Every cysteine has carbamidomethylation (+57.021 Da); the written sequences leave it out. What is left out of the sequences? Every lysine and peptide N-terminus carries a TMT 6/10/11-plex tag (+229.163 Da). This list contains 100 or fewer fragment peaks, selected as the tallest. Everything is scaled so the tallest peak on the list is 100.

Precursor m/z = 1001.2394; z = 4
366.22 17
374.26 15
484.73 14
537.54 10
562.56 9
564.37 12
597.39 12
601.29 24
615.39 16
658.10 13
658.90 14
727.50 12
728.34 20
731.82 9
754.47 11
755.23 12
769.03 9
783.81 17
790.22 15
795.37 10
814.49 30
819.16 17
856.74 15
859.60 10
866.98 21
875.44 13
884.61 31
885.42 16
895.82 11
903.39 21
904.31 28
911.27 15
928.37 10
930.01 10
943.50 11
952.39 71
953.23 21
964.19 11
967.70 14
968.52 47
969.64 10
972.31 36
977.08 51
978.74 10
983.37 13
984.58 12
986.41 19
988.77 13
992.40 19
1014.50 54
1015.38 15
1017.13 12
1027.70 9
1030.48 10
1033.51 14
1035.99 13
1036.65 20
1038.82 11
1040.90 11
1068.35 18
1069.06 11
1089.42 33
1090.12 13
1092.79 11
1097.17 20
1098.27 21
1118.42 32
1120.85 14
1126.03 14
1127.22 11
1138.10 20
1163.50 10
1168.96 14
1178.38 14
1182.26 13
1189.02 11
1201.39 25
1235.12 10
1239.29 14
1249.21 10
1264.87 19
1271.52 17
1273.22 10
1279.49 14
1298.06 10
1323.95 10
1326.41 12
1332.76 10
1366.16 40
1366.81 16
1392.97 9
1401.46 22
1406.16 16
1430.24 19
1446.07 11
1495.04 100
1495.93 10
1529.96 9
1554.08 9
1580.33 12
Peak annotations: 790.22 = y6, 1033.51 = y8 +DQ, 1201.39 = y10 +PA, 1089.42 = y20^2, 1118.42 = y21^2 +G, 1366.16 = y26^2, 1495.04 = y28^2 +PC, 374.26 = b2 +GS, 615.39 = b5 +PGS, 728.34 = b6 +I, 1014.50 = b9 +QGT, 1271.52 = b11 +PC, 884.61 = b16^2, 1401.46 = b27^2, 952.39 = b18-18^2, 1446.07 = y27^2 or y28-98^2, 1015.38 = b9 M+1
Suggested sequence: GSPGSIQGTPCPGTQLGPQPAASPSQLPADQS(ph)PHTLR (high, 90%) or GSPGSIQGTPCPGTQLGPQPAASPSQLPADQSPHT(ph)LR (very low, 5%)
These differ only in where the modification sits.
Calculated monoisotopic mass: 4000.9305 Da | Error: -0.5 ppm | Matched intensity: 30% | Bonds covered: 10 of 36 | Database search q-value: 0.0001 | Precursor neutral mass: 4000.928 Da | Stretches of unproven order: G1-S2, P3-S5, Q7-T9, P10-C11, P12-L16, P18-L27, P28-A29, D30-Q31, S32-R37

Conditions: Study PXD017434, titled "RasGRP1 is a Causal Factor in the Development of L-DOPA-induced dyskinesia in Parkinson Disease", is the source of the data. In terms of species, the sample is from Mus musculus. Peptides were generated by digestion with trypsin. Spectra were acquired by CID fragmentation; the instrument was Orbitrap Fusion. Fragment tolerance: 0.5 m/z.